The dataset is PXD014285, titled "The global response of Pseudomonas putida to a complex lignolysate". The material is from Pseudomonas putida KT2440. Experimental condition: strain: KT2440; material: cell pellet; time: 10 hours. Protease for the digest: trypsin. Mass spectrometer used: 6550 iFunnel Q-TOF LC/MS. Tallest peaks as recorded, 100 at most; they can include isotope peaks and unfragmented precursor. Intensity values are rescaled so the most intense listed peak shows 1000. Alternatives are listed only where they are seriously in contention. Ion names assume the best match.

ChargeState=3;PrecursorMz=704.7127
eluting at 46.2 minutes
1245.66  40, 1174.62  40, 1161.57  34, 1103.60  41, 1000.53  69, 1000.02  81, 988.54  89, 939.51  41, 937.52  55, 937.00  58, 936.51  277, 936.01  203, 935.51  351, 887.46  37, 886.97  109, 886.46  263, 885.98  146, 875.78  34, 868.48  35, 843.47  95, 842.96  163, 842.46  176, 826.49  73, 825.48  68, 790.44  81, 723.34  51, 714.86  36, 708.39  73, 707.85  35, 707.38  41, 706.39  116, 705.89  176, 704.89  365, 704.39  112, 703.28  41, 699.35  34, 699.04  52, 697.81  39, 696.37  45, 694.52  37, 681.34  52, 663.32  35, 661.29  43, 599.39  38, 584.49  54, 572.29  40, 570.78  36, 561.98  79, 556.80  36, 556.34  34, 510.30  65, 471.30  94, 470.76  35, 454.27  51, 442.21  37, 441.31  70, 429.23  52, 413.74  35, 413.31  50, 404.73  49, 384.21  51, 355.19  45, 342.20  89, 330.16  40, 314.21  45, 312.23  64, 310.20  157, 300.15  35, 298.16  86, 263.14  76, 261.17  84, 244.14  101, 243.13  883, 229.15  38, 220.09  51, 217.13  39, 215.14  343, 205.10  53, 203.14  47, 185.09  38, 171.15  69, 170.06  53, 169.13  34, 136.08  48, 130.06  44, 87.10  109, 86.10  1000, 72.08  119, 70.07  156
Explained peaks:
m/z 471.30: y4
m/z 599.39: y5 +K
m/z 825.48: y7 +PE
m/z 988.54: y8 +Y
m/z 1174.62: y9 +W
m/z 1245.66: y10 +A
m/z 842.46: y14^2
m/z 885.98: y15^2 +S
m/z 935.51: y16^2 +V
m/z 1000.02: y17^2 +E
m/z 243.13: b2 +IE
m/z 342.20: b3 +V
m/z 429.23: b4 +S
m/z 454.27: y4-NH3
m/z 404.73: y7-NH3^2
m/z 215.14: a2
m/z 314.21: a3
m/z 699.04: prec-NH3^3
m/z 185.09: internal-SP
m/z 300.15: internal-LDA
m/z 70.07: imm. P
m/z 72.08: imm. V
m/z 86.10: imm. L/I
m/z 136.08: imm. Y
m/z 87.10: imm. L/I M+1
m/z 244.14: b2 M+1
m/z 842.96: y14^2 M+1
m/z 843.47: y14^2 M+2
m/z 936.01: y16^2 M+1
m/z 936.51: y16^2 M+2
m/z 1000.53: y17^2 M+1
Peptide call: IEVSPLLDAWYPEKPINK
ID confidence: 99%
Formula: C100H154N22O28
Error: -6.6 ppm
Intensity explained: 57%
Backbone bonds with an ion: 10 of 17
Source protein: DUF469 domain-containing protein (PP_2099, Q88L36)
Protein positions: 95-112
Observed mass: 2111.116 Da